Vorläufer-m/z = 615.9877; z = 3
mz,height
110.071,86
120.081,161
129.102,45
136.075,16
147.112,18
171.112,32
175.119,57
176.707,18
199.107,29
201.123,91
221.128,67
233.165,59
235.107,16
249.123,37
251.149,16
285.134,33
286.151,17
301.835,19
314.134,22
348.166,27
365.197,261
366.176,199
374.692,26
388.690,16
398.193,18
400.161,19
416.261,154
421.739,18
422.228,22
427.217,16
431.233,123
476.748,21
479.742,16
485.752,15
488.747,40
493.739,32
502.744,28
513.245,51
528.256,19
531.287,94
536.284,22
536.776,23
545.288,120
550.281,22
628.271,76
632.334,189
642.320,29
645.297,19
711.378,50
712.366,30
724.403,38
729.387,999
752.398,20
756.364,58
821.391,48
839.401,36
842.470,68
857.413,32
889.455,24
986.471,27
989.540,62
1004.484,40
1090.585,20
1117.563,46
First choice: DLHFDKTFLPTDLQR
Conf.: secure, 99%
Other candidates: nothing close
Chemical formula: C84H128N22O25
Bond coverage: 11 of 14
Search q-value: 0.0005
Protein: Frizzled-4 (Fzd4, A0A2B4SXW0)
Taxon: Stylophora pistillata
Residues whose order the peaks leave open: D1-H3, L13-Q14
Fragment ions: immonium H = 110.071; immonium F = 120.081; internal-PT-CO = 171.112; y1 = 175.119; internal-PT = 199.107; a2 = 201.123; internal-TF-CO = 221.128; internal-TF = 249.123; internal-LH = 251.149; internal-HF = 285.134; y2-NH3 = 286.151; internal-PTD = 314.134; b3-H2O = 348.166; y6²⁺ = 365.197; b3 = 366.176; internal-HFD = 400.161; y3 = 416.261; y7²⁺ = 421.739; internal-LPTD = 427.217; b8-H2O²⁺ = 493.739; b8²⁺ = 502.744; b4 = 513.245; internal-HFDK = 528.256; y4 = 531.287; b9-H2O²⁺ = 550.281; b5 = 628.271; y5 = 632.334; y6-H2O = 711.378; y6-NH3 = 712.366; y6 = 729.387; b6 = 756.364; b7-H2O = 839.401; y7 = 842.470; b7 = 857.413; b8-H2O = 986.471; y8 = 989.540; b8 = 1004.484; y9 = 1090.585; b9 = 1117.563

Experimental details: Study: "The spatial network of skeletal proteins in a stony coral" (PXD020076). Origin (species): Stylophora pistillata. Enzymatic digestion was performed using trypsin. For these measurements the instrument was Q Exactive HF.